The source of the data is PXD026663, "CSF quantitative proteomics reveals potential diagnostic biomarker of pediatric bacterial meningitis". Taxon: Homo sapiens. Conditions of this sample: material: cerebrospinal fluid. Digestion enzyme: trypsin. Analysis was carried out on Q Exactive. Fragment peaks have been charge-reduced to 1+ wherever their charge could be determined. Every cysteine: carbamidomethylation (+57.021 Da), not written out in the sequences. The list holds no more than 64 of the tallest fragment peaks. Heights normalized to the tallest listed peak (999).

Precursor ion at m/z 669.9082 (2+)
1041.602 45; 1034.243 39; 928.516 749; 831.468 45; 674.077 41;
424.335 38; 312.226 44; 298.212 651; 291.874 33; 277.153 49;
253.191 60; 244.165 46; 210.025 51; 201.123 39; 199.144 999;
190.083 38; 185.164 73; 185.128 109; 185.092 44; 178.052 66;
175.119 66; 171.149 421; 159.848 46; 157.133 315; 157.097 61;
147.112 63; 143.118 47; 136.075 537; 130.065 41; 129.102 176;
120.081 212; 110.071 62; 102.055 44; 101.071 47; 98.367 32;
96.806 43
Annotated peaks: 175.119 (y1); 831.468 (y8); 928.516 (y9); 1041.602 (y10); 199.144 (b2); 298.212 (b3); 171.149 (a2); 157.097 (internal-PS-CO); 157.133 (internal-AL-CO); 185.092 (internal-PS); 185.128 (internal-AL); 201.123 (internal-IS); 312.226 (internal-VVL); 101.071 (Imm-Q)
Assignment: VVVLPSGALQISR (fairly confident)
Molecular formula: C60H107N17O17 | Precursor error: -0.9 ppm | Taxon: Homo sapiens | Residues whose order the peaks leave open: S6-S12